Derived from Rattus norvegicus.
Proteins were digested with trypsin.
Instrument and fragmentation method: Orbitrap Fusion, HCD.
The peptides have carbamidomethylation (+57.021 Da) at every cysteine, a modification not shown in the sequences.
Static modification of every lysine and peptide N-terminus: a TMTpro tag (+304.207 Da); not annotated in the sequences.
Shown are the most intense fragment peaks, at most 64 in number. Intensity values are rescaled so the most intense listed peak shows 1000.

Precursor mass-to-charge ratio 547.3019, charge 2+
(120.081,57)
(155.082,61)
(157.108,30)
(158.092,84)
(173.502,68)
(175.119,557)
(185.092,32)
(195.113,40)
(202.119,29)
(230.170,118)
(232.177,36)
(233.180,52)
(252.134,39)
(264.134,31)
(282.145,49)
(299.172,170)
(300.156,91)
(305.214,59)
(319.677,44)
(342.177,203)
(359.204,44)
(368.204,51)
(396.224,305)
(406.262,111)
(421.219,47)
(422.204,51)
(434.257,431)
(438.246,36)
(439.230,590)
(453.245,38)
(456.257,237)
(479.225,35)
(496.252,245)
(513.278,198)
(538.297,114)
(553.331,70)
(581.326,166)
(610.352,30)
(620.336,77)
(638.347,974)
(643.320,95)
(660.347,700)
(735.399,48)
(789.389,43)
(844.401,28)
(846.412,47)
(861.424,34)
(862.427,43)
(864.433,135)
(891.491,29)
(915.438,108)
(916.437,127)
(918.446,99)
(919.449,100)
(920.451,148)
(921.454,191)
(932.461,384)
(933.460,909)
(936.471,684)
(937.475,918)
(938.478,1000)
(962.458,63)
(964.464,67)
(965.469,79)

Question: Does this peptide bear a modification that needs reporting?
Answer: No modification to report.

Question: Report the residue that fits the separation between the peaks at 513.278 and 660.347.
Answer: For a gap of 147.069, the match is phenylalanine (F), with residue mass 147.068.

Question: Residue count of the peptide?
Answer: The peptide has 7 residues.

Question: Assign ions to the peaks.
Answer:
- 175.119: y1 +R
- 359.204: y3 +PS
- 456.257: y4 +P
- 513.278: y5 +G
- 660.347: y6 +F
- 434.257: b1 +E
- 581.326: b2 +F
- 638.347: b3 +G
- 735.399: b4 +P
- 157.108: y1-H2O
- 158.092: y1-NH3
- 342.177: y3-NH3
- 438.246: y4-H2O
- 439.230: y4-NH3
- 496.252: y5-NH3
- 643.320: y6-NH3
- 620.336: b3-H2O
- 406.262: a1
- 553.331: a2
- 610.352: a3
- 538.297: p-H2O++
- 155.082: int(GP)
- 185.092: int(PS)
- 195.113: int(PP)
- 252.134: int(GPP)
- 264.134: int(PPS-H2O)
- 282.145: int(PPS)
- 120.081: immonium F
- 305.214: tag ion

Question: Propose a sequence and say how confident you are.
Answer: EFGPPSR (almost certain, 99%)

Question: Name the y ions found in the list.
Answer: y1, y3, y4, y5 and y6.

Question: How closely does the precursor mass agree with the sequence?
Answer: From the calculated m/z, 547.3017, an error of +0.4 ppm follows.

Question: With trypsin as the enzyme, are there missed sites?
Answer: There are none.